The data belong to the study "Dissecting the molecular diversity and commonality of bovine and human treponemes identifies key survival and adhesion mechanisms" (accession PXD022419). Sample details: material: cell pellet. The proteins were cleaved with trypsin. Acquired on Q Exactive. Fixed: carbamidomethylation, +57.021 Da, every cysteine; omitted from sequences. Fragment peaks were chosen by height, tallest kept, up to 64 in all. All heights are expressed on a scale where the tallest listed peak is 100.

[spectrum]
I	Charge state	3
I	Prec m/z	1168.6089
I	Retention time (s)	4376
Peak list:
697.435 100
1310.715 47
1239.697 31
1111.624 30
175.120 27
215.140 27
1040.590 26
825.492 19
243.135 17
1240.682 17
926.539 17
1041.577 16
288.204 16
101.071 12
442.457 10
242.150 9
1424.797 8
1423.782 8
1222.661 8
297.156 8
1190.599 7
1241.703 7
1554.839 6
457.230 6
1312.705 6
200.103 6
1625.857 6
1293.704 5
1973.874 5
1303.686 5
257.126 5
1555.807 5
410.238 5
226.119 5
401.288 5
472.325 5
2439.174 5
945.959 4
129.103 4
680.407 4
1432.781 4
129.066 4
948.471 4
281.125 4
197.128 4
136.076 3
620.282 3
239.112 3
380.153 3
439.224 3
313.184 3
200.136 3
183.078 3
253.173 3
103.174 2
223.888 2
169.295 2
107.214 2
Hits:
#1 EIVDYTKNNILQQSTMAMLAQANTQPQAILR - very strong
Modified residues: none; Formula: C150H251N43O49S2; Calculated monoisotopic mass: 3502.7912 Da; Precursor error: +3.9 ppm; Matched intensity: 79%; Bond coverage: 19 of 30; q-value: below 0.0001; From protein: Flagellin (flaB, A0A0B7GXE1); Residues: 252-282; Observed mass: 3502.805 Da; Residues whose order the peaks leave open: E1-I2, V3-D4, T6-I10, Q12-M16, P26-Q27
Identified fragments: 697.44 [y6], 1310.72 [y12], 1239.70 [y11], 1111.62 [y10], 175.12 [y1], 215.14 [a2], 1040.59 [y9], 825.49 [y7], 243.14 [b2], 926.54 [y8], 288.20 [y2], 101.07 [Imm-Q], 242.15 [internal LQ], 1423.78 [y13], 1222.66 [y11-NH3], 297.16 [internal PQA], 1190.60 [b10], 1554.84 [y14], 457.23 [b4], 200.10 [internal AQ], 1625.86 [y15], 1293.70 [y12-NH3], 1303.69 [b11], 257.13 [internal QQ], 410.24 [internal PQAI], 226.12 [internal QP], 401.29 [y3], 472.33 [y4], 680.41 [y6-NH3], 136.08 [Imm-Y], 620.28 [b5], 439.22 [b4-H2O], 313.18 [internal LAQ]